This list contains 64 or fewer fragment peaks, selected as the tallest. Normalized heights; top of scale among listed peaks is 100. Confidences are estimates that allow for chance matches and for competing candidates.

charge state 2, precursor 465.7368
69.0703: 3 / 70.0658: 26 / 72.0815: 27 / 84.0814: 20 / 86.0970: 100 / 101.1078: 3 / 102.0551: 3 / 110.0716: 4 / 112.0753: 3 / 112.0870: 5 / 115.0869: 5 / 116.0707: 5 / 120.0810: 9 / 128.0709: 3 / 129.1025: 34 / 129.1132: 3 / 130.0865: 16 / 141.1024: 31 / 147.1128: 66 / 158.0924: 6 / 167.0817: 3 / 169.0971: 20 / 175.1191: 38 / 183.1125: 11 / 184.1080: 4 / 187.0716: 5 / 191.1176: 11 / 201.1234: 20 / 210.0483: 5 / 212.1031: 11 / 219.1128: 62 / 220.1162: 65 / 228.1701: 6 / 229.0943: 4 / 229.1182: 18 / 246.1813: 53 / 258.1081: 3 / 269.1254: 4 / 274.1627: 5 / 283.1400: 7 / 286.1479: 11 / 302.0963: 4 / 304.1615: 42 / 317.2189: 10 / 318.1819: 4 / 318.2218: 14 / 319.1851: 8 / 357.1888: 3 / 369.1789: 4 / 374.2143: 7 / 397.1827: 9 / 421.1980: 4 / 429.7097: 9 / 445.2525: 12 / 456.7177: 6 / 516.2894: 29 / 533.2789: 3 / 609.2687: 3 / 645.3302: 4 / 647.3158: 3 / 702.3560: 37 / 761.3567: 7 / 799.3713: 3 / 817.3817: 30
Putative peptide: IDGEAAAQR, probability 99%
Molecular formula: C37H63N13O15
Precursor error: +2.6 ppm
Matched intensity: 34%
Cleavages seen: 7 of 8
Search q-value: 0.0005
Taxon: Caenorhabditis elegans
Observed mass: 929.459 Da
Stretches of unproven order: A7-Q8
Matched peaks: [(86.0970, "L/I immonium"), (102.0551, "E immonium"), (112.0870, "R-NH3 immonium"), (129.1132, "R immonium"), (158.0924, "y1-NH3"), (175.1191, "y1"), (201.1234, "a2"), (229.1182, "b2"), (258.1081, "int GEA"), (286.1479, "y2-NH3"), (302.0963, "int DGE"), (357.1888, "y3-NH3"), (374.2143, "y3"), (445.2525, "y4"), (516.2894, "y5"), (645.3302, "y6"), (702.3560, "y7"), (799.3713, "y8-H2O"), (817.3817, "y8")]

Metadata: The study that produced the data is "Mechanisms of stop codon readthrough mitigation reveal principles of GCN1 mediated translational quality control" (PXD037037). Species listed for the study: Caenorhabditis elegans and Homo sapiens. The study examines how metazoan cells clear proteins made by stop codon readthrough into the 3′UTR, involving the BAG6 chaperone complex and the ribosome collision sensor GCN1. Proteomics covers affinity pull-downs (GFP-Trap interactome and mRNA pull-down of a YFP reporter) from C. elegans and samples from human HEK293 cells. The peptides result from digestion with trypsin. Spectra were acquired by HCD fragmentation; the instrument was Q Exactive HF.